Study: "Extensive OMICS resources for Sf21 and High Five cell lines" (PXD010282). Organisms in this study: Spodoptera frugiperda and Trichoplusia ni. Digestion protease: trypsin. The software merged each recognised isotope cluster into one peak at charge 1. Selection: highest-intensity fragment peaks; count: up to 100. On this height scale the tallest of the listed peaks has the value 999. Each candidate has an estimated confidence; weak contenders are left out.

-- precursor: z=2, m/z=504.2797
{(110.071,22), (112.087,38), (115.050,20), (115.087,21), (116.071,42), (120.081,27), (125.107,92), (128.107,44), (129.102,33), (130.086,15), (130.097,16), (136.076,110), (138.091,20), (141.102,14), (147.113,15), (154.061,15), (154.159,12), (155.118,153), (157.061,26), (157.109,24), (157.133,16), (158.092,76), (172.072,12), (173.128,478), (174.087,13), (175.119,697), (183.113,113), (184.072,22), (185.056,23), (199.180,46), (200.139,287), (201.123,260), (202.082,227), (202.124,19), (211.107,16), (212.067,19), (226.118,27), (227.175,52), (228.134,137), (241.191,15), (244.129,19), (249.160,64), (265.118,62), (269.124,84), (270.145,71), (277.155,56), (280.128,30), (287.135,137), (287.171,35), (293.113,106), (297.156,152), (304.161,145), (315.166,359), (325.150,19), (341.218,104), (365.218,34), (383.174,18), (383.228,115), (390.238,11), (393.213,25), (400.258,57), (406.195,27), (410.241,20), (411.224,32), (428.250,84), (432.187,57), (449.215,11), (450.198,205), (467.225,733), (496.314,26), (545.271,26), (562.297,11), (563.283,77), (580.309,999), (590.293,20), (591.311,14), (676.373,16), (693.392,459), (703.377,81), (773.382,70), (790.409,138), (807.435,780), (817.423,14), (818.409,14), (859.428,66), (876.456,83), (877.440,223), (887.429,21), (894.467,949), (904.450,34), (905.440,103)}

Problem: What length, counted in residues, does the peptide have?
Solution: Length: 8 residues.

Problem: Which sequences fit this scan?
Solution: LSNLLYER (99%)

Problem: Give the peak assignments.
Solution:
y1: 175.119
y2: 304.161
y3: 467.225
y4: 580.309
y5: 693.392
y6: 807.435
y7: 894.467
b2: 201.123
b3: 315.166
b4: 428.250
y1-H2O: 157.109
y1-NH3: 158.092
y2-NH3: 287.135
y3-H2O: 449.215
y3-NH3: 450.198
y4-H2O: 562.297
y4-NH3: 563.283
y6-NH3: 790.409
y7-H2O: 876.456
y7-NH3: 877.440
b2-H2O: 183.113
b3-H2O: 297.156
b4-H2O: 410.241
b4-NH3: 411.224
a2: 173.128
a3: 287.171
a4: 400.258
internal SN-CO: 174.087
internal SN-H2O: 184.072
internal LL-CO: 199.180
internal NL-CO: 200.139
internal SN: 202.082
internal LL: 227.175
internal NL: 228.134
internal LY-CO: 249.160
internal YE-CO: 265.118
internal LY: 277.155
internal YE: 293.113
internal NLL: 341.218
internal LLY: 390.238
internal LYE: 406.195
Imm-R-NH3: 112.087
Imm-Y: 136.076
b2 isotope: 202.124

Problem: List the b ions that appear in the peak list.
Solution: b2, b3 and b4.